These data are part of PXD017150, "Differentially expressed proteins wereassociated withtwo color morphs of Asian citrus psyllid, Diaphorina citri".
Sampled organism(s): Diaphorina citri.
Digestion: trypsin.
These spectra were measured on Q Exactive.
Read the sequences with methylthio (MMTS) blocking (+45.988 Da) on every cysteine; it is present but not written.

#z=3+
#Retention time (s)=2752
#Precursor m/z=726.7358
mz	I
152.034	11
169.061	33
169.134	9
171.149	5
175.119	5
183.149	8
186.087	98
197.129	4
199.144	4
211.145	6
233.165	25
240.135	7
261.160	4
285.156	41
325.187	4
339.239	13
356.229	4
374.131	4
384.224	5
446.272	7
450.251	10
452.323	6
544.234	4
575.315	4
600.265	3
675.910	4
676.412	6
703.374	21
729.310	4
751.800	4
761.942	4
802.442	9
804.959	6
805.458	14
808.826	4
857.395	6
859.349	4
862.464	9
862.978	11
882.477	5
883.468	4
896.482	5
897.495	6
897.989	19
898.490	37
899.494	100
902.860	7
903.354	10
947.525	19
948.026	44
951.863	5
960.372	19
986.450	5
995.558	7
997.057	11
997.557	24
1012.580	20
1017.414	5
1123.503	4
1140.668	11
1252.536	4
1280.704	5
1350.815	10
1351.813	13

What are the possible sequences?
GQVVADSGNPIKIPVGAETLGR
Certainty: 0.99

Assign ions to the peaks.
- b_2-17, 169.061
- internal PV-28, 169.134
- internal VV-28, 171.149
- y_1, 175.119
- internal PI-28, 183.149
- b_2, 186.087
- internal PV, 197.129
- internal VV, 199.144
- internal PI, 211.145
- b_3, 285.156
- internal NPI, 325.187
- internal PIK, 339.239
- a_4, 356.229
- internal DSGN, 374.131
- b_4, 384.224
- y_4, 446.272
- y_9^2, 450.251
- internal PIKI, 452.323
- y_5, 575.315
- y_13^2, 675.910
- y_13^2 isotope, 676.412
- y_7, 703.374
- y_8, 802.442
- y_16^2, 804.959
- y_17^2, 862.464
- y_18^2, 897.989
- y_18^2 isotope, 898.490
- y_9, 899.494
- y_19^2, 947.525
- y_10-17, 995.558
- y_20^2, 997.057
- y_20^2 isotope, 997.557
- y_10, 1012.580
- y_11, 1140.668
- y_13, 1350.815
- y_13 isotope, 1351.813
Probably mixed in: FLDSTNCTEHEKELYCR [z=3] - b_2 261.160, y_4 600.265, y_5 729.310, y_6 857.395, y_7 986.450, y_8 1123.503